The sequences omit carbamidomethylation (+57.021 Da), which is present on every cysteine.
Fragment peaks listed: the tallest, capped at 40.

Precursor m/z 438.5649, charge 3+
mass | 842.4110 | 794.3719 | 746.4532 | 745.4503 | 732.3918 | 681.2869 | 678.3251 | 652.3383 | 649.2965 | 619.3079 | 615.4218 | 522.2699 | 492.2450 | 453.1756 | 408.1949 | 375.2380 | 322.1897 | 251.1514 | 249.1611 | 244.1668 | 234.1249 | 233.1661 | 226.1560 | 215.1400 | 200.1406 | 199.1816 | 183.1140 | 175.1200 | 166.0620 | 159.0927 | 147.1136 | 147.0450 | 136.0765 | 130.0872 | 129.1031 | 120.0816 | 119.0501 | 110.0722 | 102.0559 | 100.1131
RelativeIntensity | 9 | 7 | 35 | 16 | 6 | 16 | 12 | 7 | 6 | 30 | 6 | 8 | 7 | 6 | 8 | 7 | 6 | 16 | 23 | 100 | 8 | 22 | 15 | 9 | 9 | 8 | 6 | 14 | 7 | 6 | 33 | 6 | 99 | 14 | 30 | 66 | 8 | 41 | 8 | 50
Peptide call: YIIHGEEIDPK - 90%
Mods: none | Formula: C60H92N14O19 | Monoisotopic mass: 1312.6663 Da | Matched intensity: 50% | Cleavages seen: 3 of 10 | Protein's organism: Candida albicans | Observed mass: 1312.673 Da | Order taken from the database: Y1-E7, I8-D9
Fragment matches: 244.1668 [y2+]; 136.0765 [imm(Y)]; 110.0722 [imm(H)]; 147.1136 [y1+]; 129.1031 [y1-H2O+]; 249.1611 [a2+]; 251.1514 [int. IH]; 226.1560 [y2-H2O+]; 130.0872 [y1-NH3+]; 842.4110 [b7+]; 102.0559 [imm(E)]; 453.1756 [int. HGEE]

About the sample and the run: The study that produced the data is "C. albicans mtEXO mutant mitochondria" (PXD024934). The material is from Candida albicans. Digestion of the proteins employed trypsin. Precursors were fragmented using HCD; instrument: LTQ Orbitrap Elite.